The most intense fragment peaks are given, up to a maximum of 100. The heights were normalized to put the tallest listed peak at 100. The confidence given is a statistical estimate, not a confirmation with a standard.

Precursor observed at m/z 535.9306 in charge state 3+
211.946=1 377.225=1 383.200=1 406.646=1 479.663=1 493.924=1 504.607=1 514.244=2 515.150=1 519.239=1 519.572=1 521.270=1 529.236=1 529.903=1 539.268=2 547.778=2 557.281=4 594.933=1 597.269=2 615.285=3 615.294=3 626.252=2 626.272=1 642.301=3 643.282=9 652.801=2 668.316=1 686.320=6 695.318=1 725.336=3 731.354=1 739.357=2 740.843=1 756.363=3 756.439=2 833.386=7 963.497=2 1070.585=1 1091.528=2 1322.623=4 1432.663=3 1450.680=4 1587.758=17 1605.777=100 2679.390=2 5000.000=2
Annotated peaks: 1605.777 -> precursor, 643.282 -> b5, 833.386 -> y6-17, 686.320 -> y5-17, 557.281 -> y4-17, 756.363 -> b6, 615.285 -> a5, 963.497 -> y7, 739.357 -> y11^2+, 626.252 -> b5-17, 652.801 -> y10-17^2+, 514.244 -> b4
Matches:
* QRNDELFEENRR, probability 90%
Molecular formula: C65H104N24O24
Theoretical neutral mass: 1604.7655 Da
Share of listed intensity explained: 65%
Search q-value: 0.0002
Order taken from the database: R2-D4, F7-R12

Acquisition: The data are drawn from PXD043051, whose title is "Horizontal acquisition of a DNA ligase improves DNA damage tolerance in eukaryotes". Sample origin: Adineta vaga. Sample details: material: whole animal soluble protein extract. For digestion, trypsin was used. Which instrument? timsTOF Pro.